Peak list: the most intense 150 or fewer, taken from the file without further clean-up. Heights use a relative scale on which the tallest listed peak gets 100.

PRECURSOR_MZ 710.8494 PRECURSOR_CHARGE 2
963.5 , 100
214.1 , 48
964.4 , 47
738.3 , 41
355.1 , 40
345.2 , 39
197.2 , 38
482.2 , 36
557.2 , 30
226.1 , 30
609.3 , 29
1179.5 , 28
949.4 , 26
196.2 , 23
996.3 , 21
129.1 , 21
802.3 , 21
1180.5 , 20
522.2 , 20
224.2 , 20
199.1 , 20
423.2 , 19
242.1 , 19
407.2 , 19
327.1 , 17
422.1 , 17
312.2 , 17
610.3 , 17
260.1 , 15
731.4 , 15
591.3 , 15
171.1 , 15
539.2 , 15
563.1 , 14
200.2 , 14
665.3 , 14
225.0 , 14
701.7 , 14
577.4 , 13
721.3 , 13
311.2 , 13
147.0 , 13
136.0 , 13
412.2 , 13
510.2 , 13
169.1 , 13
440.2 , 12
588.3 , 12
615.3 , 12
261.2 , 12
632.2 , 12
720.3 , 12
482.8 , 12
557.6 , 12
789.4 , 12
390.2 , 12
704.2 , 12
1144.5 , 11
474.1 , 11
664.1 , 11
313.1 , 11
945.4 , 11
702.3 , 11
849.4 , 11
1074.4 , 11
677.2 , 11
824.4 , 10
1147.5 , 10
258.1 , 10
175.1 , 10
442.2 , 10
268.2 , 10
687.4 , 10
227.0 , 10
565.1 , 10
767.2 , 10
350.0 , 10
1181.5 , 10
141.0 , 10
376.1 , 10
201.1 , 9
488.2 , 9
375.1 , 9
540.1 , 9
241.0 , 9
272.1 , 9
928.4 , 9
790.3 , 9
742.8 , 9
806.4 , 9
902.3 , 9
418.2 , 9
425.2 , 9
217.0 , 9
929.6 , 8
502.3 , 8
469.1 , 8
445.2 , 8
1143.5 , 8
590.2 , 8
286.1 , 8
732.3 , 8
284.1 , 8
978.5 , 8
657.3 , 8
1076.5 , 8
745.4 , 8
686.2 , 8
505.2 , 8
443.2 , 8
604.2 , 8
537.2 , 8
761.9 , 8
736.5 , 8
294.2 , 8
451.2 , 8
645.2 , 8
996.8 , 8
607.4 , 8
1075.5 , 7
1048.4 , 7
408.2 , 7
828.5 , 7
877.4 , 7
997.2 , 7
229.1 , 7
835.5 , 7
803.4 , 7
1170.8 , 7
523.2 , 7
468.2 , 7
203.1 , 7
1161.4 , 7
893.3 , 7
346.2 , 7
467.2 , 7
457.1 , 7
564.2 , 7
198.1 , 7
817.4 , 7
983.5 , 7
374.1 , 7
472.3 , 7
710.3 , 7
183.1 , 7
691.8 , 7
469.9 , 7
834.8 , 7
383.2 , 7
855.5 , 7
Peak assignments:
963.5,y8
214.1,a2
964.4,y8+i
738.3,y6
482.2,y8^2
609.3,y5
1179.5,y10
129.1,y1-H2O
1180.5,y10+i
522.2,y4
242.1,b2
407.2,y3
312.2,b3-NH3
260.1,y2
665.3,b6-H2O
701.7,parent-H2O^2
721.3,y6-NH3
311.2,b3-H2O
147.0,y1
440.2,b4-H2O
720.3,y6-H2O
390.2,y3-NH3
945.4,y8-H2O
849.4,y7-NH3
1074.4,y9-H2O
1143.5,b10-H2O
590.2,y10^2
505.2,y4-NH3
537.2,b5-H2O
523.2,y4+i
1161.4,b10
Ranked matches:
1) QLSEPQESDFLK, 0.99
Elemental formula: C62H97N15O23; Calculated monoisotopic mass: 1419.6882 Da; Mass error: -2.8 ppm; Matched intensity: 32%; Backbone bonds with an ion: 8 of 11; Protein's organism: Trichodesmium erythraeum; Observed mass: 1419.684 Da; Stretches of unproven order: Q1-L2, S3-E4, P5-Q6

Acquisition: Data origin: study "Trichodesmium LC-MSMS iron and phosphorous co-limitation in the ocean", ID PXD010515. Material from Trichodesmium erythraeum IMS101 was analysed. The sample: strain: IMS101. The digesting enzyme was trypsin. The instrument used was Orbitrap Fusion. Fragment m/z values are accurate only to about 0.5.